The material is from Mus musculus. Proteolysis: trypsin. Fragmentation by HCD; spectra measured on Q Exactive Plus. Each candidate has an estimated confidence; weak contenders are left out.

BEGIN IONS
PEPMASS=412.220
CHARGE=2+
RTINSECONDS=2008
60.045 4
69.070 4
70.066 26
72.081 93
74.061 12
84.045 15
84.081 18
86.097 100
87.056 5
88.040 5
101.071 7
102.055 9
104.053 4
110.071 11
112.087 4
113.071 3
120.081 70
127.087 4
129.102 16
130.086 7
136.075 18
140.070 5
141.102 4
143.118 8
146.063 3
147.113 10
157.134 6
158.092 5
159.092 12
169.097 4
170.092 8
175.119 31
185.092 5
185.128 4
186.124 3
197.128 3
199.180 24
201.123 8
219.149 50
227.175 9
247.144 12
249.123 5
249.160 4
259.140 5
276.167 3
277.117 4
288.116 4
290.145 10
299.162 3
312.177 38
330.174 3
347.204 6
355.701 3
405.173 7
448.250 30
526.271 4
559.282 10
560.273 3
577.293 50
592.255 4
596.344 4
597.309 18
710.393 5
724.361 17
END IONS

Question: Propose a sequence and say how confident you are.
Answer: VFETATR (99%)

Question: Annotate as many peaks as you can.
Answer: 72.081: imm V, 74.061: imm T, 84.045: imm E-H2O, 102.055: imm E, 112.087: imm R-NH3, 120.081: imm F, 158.092: y_1-NH3, 175.119: y_1, 219.149: a_2, 247.144: b_2, 249.123: internal FE-CO, 259.140: y_2-NH3, 276.167: y_2, 277.117: internal FE, 330.174: y_3-NH3, 347.204: y_3, 448.250: y_4, 559.282: y_5-H2O, 577.293: y_5, 724.361: y_6

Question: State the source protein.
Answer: Isocitrate dehydrogenase [NAD] subunit gamma 1, mitochondrial (Idh3g, P70404), residues 305 to 311; the same sequence is also encoded elsewhere (other genes: 1).

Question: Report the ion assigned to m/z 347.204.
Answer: m/z 347.204 corresponds to y_3, i.e. the last 3 residues (ATR), charge 1+.

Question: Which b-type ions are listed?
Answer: b2.